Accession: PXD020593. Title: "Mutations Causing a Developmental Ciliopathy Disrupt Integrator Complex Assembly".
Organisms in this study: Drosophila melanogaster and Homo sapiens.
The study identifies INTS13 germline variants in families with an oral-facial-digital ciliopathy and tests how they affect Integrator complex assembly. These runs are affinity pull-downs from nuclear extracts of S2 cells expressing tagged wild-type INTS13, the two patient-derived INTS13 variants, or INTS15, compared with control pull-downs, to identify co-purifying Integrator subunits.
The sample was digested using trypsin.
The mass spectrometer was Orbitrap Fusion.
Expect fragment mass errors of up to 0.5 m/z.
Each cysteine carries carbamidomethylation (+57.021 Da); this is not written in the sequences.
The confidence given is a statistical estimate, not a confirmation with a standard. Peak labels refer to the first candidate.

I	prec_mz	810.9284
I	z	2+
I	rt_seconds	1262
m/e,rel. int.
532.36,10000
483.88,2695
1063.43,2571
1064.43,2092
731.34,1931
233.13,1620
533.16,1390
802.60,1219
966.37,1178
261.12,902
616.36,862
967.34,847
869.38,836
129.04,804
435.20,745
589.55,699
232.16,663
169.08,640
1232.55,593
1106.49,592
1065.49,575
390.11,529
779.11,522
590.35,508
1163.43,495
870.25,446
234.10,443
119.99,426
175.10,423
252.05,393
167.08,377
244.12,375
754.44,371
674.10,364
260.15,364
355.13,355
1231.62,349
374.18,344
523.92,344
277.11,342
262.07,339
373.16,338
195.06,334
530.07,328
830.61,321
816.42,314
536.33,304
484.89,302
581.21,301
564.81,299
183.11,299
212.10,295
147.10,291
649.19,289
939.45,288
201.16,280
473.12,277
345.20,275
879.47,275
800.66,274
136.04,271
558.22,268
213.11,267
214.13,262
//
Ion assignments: imm. F 119.99; y(1)+ 175.10; y(2)+ 232.16; a(2)+ 233.13; b(2)+ 261.12; y(3)+ 345.20; b(3)+ 390.11; y(9)++ 435.20; y(5)+ 473.12; y(10)++ 483.88; y(11)++ 532.36; b(5)+ 558.22; y(13)++ 616.36; p-NH3++ 802.60; y(9)+ 869.38; y(9)+ iso1 870.25; y(10)+ 966.37; y(10)+ iso1 967.34; y(11)+ 1063.43; y(11)+ iso1 1064.43; y(13)+ 1231.62
Match: IFEPAPPPNANGAIGR
Match confidence: 99%
Formula: C73H113N21O21 | Calculated monoisotopic mass: 1619.8420 Da | Error: +0.2 ppm | Matched intensity: 60% | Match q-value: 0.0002 | Neutral mass: 1619.842 Da | Stretches of unproven order: I1-F2, P4-A5, P8-N11, G12-A13